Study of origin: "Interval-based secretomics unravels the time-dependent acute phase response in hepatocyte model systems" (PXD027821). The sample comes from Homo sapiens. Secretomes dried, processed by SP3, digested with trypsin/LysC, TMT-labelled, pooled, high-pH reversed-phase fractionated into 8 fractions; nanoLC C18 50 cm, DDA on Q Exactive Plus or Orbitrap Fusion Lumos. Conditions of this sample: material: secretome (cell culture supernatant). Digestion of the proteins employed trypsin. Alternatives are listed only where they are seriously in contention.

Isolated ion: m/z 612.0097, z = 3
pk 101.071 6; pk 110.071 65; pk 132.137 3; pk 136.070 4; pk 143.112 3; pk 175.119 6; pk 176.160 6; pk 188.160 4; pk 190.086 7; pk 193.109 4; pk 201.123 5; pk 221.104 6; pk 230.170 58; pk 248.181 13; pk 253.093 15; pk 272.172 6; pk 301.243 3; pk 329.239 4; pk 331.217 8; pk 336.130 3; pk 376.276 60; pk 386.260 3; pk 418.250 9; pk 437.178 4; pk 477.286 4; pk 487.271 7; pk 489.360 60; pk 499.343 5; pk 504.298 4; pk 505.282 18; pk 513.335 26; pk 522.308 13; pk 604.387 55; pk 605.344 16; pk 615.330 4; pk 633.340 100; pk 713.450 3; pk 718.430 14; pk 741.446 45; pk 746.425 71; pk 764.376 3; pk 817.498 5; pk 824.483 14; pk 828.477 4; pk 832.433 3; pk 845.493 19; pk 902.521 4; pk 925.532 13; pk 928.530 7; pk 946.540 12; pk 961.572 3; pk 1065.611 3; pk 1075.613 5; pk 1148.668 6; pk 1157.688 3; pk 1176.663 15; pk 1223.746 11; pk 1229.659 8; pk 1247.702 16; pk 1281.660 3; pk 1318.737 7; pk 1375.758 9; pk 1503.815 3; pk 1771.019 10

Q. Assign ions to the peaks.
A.
* 376.28 = y1
* 489.36 = y2
* 604.39 = y3
* 741.45 = y4
* 1503.82 = y11
* 331.22 = b1
* 418.25 = b2
* 505.28 = b3
* 633.34 = b4
* 746.43 = b5
* 845.49 = b6
* 946.54 = b7
* 824.48 = y5-64
* 925.53 = y6-64
* 487.27 = b3-18
* 615.33 = b4-18
* 928.53 = b7-18
* 1281.66 = b10-64
* 477.29 = a3
* 605.34 = a4
* 718.43 = a5
* 817.50 = a6
* 201.12 = internal-VT
* 253.09 = internal-HD
* 101.07 = immonium Q
* 110.07 = immonium H
* 230.17 = intact tag

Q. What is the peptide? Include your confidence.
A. [TMT6plex]-TSSQLVTM[Oxidation]HDLK[TMT6plex], 99%

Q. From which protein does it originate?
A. General transcription factor 3C polypeptide 5 (GTF3C5, Q9Y5Q8), residues 356 to 367.

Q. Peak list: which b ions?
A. b1, b2, b3, b4, b5, b6 and b7.

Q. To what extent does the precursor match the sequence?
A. Compared with the calculated m/z (612.0097), the error amounts to 0.0 ppm.

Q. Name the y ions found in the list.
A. y1, y2, y3, y4 and y11.